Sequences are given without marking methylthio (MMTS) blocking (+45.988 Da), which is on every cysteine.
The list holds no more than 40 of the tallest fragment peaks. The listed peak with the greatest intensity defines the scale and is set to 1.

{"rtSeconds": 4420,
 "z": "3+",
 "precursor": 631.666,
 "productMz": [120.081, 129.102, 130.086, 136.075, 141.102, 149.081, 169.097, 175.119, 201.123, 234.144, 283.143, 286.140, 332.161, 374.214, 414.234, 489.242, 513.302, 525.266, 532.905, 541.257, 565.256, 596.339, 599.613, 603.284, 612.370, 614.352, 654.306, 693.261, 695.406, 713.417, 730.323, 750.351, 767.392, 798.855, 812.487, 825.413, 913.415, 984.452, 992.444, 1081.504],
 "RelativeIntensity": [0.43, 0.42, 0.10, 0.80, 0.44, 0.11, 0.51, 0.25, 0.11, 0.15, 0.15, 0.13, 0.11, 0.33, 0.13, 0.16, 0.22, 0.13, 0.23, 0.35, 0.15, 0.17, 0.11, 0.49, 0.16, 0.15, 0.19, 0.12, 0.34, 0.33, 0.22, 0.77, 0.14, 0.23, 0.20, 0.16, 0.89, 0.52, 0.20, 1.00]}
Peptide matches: {"VKDAVVTVPAYFNDAQR": 0.99}
Elemental formula: C85H133N23O26; Intensity explained: 75%; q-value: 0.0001; Source protein: Uncharacterized protein (AXG93_4324s1140, A0A176VZV9); Position in protein: 166-182; Measured neutral mass: 1891.976 Da; Stretches of unproven order: V1-A4, A15-Q16
Peaks accounted for: imm. F (120.081); imm. Y (136.075); internal PA-CO (141.102); internal PA (169.097); y1 (175.119); internal VT (201.123); internal DAV (286.140); internal PAY (332.161); y3 (374.214); b4 (414.234); y4 (489.242); b5 (513.302); y9^2 (541.257); y5 (603.284); b6 (612.370); b7-H2O (695.406); b7 (713.417); y6 (750.351); y14-NH3^2 (767.392); b8 (812.487); y7 (913.415); y8 (984.452); y9 (1081.504)

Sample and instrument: Origin (species): Marchantia polymorpha. Proteolysis was carried out with trypsin. Spectra were recorded on Orbitrap Exploris 480 using HCD fragmentation.